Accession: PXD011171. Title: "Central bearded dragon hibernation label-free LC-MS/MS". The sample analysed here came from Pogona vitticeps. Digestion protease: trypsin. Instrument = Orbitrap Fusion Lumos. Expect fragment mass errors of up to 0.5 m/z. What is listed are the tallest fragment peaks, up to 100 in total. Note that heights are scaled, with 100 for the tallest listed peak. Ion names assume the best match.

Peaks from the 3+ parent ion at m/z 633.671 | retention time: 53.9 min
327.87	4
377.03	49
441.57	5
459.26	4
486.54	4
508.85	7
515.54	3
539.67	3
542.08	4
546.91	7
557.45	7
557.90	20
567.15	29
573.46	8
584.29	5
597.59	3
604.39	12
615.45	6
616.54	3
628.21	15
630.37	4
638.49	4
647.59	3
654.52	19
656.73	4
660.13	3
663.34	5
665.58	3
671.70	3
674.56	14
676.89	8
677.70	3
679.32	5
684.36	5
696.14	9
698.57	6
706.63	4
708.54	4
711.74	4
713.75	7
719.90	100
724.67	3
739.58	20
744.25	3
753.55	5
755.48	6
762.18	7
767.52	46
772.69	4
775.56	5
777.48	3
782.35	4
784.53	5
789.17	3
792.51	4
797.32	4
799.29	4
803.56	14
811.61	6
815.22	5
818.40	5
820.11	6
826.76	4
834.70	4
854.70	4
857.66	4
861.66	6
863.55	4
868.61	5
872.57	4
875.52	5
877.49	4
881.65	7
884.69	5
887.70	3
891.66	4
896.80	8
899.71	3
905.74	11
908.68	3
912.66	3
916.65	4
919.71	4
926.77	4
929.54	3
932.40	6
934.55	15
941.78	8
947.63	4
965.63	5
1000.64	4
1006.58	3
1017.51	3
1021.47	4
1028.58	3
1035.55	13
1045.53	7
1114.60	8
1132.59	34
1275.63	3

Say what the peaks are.
* 573.46 = y5+
* 674.56 = y6+
* 803.56 = y7+
* 934.55 = y8+
* 1035.55 = y9+
* 1132.59 = y10+
* 567.15 = y10++
* 557.45 = b5+
* 654.52 = b6+
* 767.52 = b7+
* 965.63 = b9+
* 1114.60 = y10-H2O+
* 557.90 = y10-H2O++
* 905.74 = y16-H2O++
* 739.58 = a7+
* 604.39 = b11-H2O++ or y16-H2O+++

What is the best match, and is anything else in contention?
ARLTDPIPTMETSITPR [confident, 99%]